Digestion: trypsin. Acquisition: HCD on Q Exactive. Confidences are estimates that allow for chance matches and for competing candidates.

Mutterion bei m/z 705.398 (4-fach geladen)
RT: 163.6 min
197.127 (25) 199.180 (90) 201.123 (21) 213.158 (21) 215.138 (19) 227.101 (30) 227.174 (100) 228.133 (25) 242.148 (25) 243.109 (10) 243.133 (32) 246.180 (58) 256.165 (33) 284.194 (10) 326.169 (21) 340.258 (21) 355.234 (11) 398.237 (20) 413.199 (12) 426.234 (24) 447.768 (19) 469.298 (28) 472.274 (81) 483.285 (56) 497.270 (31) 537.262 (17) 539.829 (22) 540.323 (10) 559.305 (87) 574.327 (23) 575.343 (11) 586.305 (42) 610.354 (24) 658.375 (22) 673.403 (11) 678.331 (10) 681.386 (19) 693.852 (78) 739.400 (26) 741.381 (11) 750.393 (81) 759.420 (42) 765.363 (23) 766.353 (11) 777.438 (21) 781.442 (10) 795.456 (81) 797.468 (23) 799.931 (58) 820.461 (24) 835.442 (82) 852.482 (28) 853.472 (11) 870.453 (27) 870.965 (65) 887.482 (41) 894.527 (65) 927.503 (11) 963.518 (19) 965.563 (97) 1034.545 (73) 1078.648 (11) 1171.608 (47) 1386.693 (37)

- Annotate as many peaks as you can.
  246.180 is y_2, 472.274 is y_4, 559.305 is y_5, 658.375 is y_6, 759.420 is y_7, 887.482 is y_8, 1034.545 is y_9, 1171.608 is y_10, 586.305 is y_10²⁺, 1386.693 is y_12, 693.852 is y_12²⁺, 750.393 is y_13²⁺, 799.931 is y_14²⁺, 835.442 is y_15²⁺, 870.965 is y_16²⁺, 927.503 is y_17²⁺, 227.174 is b_2, 340.258 is b_3, 469.298 is b_4, 795.456 is b_8, 894.527 is b_9, 965.563 is b_10, 1078.648 is b_11, 870.453 is y_8-NH3, 741.381 is y_13-H2O²⁺, 777.438 is b_8-H2O, 199.180 is a_2, 201.123 is int(LS), 213.158 is int(VL), 215.138 is int(IE-CO), 227.101 is int(EP), 228.133 is int(AGV), 242.148 is int(AAV), 243.133 is int(IE), 256.165 is int(ALA), 284.194 is int(VAL), 326.169 is int(PEV), 355.234 is int(VALA), 413.199 is int(VSPE), 426.234 is int(PTAGV), 497.270 is int(PTAGVA)

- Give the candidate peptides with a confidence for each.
  LLIEPTAGVALAAVLSQHFQTVSPEVK
Confidence: very high, 99%
Alternatives: n/a

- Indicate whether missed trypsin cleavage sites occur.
  It has none.